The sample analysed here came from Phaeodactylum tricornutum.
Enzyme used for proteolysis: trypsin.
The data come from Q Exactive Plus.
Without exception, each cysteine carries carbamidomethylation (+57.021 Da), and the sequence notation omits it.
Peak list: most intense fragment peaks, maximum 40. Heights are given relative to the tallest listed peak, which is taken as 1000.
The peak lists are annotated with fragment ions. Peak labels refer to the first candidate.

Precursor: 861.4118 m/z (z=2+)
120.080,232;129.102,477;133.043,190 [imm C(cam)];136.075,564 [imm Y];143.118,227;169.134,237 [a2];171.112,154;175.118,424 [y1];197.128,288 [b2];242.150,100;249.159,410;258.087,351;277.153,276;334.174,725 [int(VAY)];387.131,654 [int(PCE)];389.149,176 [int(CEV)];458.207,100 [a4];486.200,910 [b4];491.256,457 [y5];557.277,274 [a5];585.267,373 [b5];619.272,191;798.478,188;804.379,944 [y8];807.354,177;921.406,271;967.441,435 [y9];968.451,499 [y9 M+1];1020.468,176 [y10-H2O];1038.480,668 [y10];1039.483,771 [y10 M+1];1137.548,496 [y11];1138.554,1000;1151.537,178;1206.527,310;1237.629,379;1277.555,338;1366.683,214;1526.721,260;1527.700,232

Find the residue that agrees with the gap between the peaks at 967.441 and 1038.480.
The residue mass of alanine (A) is 71.037, which matches the gap of 71.039.

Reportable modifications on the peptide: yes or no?
Nope.

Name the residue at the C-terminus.
Arginine, written R.

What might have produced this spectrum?
VPCEVVAYPTDTSGAR
Posterior probability: 99%
Other contenders: none close

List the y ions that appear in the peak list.
y1, y5, y8, y9, y10 and y11.

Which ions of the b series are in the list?
b2, b4 and b5.

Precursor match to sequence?
Theoretical m/z = 861.4118, thus error = 0.0 ppm.